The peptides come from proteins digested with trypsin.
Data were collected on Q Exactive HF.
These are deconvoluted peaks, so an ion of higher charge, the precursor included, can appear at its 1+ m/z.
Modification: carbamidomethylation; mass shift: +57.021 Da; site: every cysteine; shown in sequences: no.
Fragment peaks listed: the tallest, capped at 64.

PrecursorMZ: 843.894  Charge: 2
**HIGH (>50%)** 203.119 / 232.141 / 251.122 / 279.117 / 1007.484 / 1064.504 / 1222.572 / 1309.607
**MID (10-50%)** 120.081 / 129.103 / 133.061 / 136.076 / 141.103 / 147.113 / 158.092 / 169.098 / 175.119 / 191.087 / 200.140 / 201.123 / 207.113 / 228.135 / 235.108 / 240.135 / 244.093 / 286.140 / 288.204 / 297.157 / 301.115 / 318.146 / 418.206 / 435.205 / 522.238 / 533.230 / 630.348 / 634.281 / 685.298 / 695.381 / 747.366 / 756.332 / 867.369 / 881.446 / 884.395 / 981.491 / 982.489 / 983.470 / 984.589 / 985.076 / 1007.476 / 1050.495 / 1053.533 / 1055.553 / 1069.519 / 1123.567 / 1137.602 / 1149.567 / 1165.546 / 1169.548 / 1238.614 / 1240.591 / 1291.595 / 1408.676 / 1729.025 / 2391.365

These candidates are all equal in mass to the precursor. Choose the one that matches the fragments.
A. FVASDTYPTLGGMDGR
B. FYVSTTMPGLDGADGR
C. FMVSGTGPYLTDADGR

Candidate C. Matched b and y fragment ions: 3 for A, 3 for B and 14 for C.

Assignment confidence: 0.99
Peak identities:
* 120.081 = immonium F
* 136.076 = immonium Y
* 158.092 = y1-NH3
* 175.119 = y1
* 232.141 = y2
* 244.093 = internal ADG
* 251.122 = a2
* 279.117 = b2
* 318.146 = internal MVS
* 418.206 = y4
* 522.238 = b5
* 533.230 = y5
* 634.281 = y6
* 747.366 = y7
* 1007.476 = y9
* 1064.504 = y10
* 1165.546 = y11
* 1222.572 = y12
* 1291.595 = y13-H2O
* 1309.607 = y13
* 1408.676 = y14